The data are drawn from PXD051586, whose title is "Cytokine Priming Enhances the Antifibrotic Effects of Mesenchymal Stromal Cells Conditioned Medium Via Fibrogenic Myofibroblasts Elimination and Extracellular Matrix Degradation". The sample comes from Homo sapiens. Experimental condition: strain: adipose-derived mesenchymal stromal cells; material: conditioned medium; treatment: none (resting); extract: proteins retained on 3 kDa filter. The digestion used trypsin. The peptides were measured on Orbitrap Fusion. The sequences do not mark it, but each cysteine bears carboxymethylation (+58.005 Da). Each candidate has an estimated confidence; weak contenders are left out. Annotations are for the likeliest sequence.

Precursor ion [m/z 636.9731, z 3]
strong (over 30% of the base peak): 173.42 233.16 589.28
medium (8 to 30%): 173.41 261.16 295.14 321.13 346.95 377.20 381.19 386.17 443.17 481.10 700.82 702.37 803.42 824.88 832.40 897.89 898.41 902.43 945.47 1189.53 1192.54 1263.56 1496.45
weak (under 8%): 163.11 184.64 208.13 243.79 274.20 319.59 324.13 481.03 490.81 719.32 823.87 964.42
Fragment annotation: 377.20 y3 +TEK, 589.28 y5 +PD, 295.14 y5^2, 702.37 y6 +L, 803.42 y7 +T, 964.42 y8 +C, 1192.54 y10 +DI, 1263.56 y11 +A, 700.82 y12^2 +H, 824.88 y14^2 +TF, 898.41 y15^2 +F, 261.16 b2 +LF, 832.40 b7, 945.47 b8 +I, 1189.53 b10-H2O, 233.16 a2, 324.13 int. HAD, 443.17 int. PDTE
Proposed peptide: LFTFHADICTLPDTEK
Probability correct: 99%
Other possibilities: -
Modified residues: only the fixed ones; Matched intensity: 61%; Bond coverage: 11 of 15; From protein: Albumin (ALB, P02769); Residues: 529-544; Measured neutral mass: 1907.897 Da; Order not shown by the fragments: T3-F4, P12-D13, T14-K16